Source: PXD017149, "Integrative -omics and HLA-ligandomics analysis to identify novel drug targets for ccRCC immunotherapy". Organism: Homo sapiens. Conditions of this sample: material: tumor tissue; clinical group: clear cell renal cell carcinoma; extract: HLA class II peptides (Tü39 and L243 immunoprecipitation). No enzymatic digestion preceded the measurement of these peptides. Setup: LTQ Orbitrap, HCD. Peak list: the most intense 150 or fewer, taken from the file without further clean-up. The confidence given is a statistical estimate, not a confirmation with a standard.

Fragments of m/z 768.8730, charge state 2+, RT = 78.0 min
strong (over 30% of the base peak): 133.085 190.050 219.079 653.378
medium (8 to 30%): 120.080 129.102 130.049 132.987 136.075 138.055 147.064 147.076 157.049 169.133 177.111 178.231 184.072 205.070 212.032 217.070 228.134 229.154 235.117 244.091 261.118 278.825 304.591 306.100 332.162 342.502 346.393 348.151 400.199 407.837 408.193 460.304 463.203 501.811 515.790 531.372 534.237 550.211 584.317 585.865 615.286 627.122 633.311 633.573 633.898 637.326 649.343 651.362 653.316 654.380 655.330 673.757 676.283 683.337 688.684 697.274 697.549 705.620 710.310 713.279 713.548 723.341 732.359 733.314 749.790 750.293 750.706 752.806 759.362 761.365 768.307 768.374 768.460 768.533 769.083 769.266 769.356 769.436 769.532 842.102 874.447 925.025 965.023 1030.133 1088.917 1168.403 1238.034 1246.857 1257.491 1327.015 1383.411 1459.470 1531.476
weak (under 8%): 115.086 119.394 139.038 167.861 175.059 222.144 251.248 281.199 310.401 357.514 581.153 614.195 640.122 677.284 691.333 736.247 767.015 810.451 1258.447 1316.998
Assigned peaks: y1-NH3 = 130.049; y1 = 147.076; b2 = 219.079; y2-NH3 = 244.091; y2 = 261.118; b3 = 332.162; y3 = 348.151; b4 = 463.203; b5 = 534.237; y5 = 550.211; b6 = 633.311; b7 = 761.365; b8-CH4SO = 810.451; b8 = 874.447
First choice: AM[Oxidation]LMAVQLLDSSNQ
Probability correct: 98%
Modified residues: oxidation on M2
Formula: C63H109N17O23S2
Mass error: -0.6 ppm
From protein: Inter-alpha-trypsin inhibitor heavy chain H4 (ITIH4, Q14624)
Protein's organism: Homo sapiens